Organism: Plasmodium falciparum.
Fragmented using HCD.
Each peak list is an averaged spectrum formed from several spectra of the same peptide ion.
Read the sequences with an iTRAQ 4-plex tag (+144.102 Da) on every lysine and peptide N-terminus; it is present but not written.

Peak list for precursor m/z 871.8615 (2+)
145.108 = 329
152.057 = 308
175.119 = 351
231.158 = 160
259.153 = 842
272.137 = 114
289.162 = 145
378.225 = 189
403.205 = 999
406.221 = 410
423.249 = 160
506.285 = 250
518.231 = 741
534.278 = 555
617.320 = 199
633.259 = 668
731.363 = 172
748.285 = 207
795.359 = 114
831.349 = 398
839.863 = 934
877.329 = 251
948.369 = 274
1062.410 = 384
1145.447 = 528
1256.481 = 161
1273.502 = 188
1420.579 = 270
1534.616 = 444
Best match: NFQM(ox)NAEDDDNNR (high)
Modified residues: oxidation on M4 | Formula: C65[13C]3H103N22[15N]O29S | Bond coverage: 12 of 12
Identified fragments:
* 145.108 = intact tag
* 175.119 = y1
* 231.158 = a1
* 259.153 = b1
* 272.137 = y2-NH3
* 289.162 = y2
* 378.225 = a2
* 403.205 = y3
* 406.221 = b2
* 506.285 = a3
* 518.231 = y4
* 534.278 = b3
* 617.320 = b4-CH4SO
* 633.259 = y5
* 731.363 = b5-CH4SO
* 748.285 = y6
* 795.359 = b5
* 839.863 = p-CH4SO²⁺
* 877.329 = y7
* 948.369 = y8
* 1062.410 = y9
* 1145.447 = y10-CH4SO
* 1273.502 = y11-CH4SO
* 1420.579 = y12-CH4SO